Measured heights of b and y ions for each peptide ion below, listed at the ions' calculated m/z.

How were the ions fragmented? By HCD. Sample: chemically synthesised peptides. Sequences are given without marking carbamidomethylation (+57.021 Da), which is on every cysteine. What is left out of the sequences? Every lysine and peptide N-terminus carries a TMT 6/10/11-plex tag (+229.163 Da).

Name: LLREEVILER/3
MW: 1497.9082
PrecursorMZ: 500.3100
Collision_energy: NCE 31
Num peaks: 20
175.119 59 y1
265.668 1 y4^2
304.162 5 y2
306.723 14 b3^2
343.254 6 b1
371.245 8 b4^2
417.246 19 y3
435.766 33 b5^2
456.338 7 b2
485.300 21 b6^2
530.330 33 y4
541.842 48 b7^2
578.838 7 y9^2
598.384 50 b8^2
629.398 26 y5
662.906 100 b9^2
758.441 11 y6
887.483 10 y7
969.593 3 b6
1082.677 3 b7

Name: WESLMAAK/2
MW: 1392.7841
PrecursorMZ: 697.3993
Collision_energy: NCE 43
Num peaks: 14
376.276 75 y1
416.250 63 b1
447.313 67 y2
518.350 67 y3
545.292 77 b2
632.324 100 b3
649.390 49 y4
745.408 75 b4
762.474 17 y5
849.507 32 y6
876.449 56 b5
947.486 34 b6
978.549 21 y7
1018.523 13 b7

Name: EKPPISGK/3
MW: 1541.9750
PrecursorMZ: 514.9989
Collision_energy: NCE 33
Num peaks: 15
358.739 87 b2^2
359.213 19 b1
376.276 41 y1
407.265 33 b3^2
414.263 46 y6^2
433.297 19 y2
512.334 89 b5^2
520.329 100 y3
555.850 20 b6^2
584.361 15 b7^2
592.892 32 y7^2
633.413 10 y4
716.471 25 b2
730.466 30 y5
827.519 64 y6

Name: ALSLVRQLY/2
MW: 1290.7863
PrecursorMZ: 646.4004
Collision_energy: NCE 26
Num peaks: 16
182.081 6 y1
295.165 8 y2
301.207 25 b1
414.291 18 b2
423.224 4 y3
435.292 45 b6^2
499.321 30 b7^2
501.323 7 b3
555.863 100 b8^2
579.325 6 y4
614.407 18 b4
678.393 5 y5
713.476 20 b5
791.477 3 y6
878.509 15 y7
991.594 19 y8